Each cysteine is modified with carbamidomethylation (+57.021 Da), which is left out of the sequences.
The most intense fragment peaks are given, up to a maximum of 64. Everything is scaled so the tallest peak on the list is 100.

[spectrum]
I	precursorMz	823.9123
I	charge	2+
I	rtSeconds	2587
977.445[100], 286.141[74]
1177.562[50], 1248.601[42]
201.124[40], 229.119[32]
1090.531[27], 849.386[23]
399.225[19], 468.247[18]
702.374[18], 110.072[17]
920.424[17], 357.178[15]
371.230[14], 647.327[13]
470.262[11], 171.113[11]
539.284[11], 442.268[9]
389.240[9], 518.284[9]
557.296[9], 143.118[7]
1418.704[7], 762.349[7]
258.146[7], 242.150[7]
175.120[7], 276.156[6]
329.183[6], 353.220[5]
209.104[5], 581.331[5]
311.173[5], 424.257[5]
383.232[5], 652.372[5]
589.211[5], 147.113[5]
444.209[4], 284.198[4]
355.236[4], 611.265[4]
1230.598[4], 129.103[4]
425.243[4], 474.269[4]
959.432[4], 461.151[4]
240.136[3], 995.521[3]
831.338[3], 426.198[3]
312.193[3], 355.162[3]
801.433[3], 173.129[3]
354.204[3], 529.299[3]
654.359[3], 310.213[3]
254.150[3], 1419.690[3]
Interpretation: DIGLASLGASDEEIEK - 99%
Modified residues: none
Molecular formula: C69H115N17O29
Theoretical neutral mass: 1645.8047 Da
Error: +3.3 ppm
Matched intensity: 78%
Source protein: Tyrosine 3-monooxygenase (TH, P07101)
Position in protein: 381-396
Observed mass: 1645.810 Da
Stretches of unproven order: D1-I2
Peaks accounted for:
mz,ion
129.103,y1-H2O
143.118,internal IG-CO
147.113,y1
171.113,internal IG
201.124,a2
229.119,b2
242.150,internal GLA
258.146,a3
276.156,y2
284.198,internal IGL
286.141,b3
329.183,internal GLAS
355.236,internal IGLA
371.230,y3-H2O
389.240,y3
399.225,b4
442.268,a5
461.151,internal SDEE
470.262,b5
518.284,y4
529.299,a6
539.284,b6-H2O
557.296,b6
647.327,y5
652.372,b7-H2O
762.349,y6
849.386,y7
920.424,y8
959.432,y9-H2O
977.445,y9
1090.531,y10
1177.562,y11
1230.598,y12-H2O
1248.601,y12
1418.704,y14

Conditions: Taxon: Homo sapiens. Dissociation method: HCD.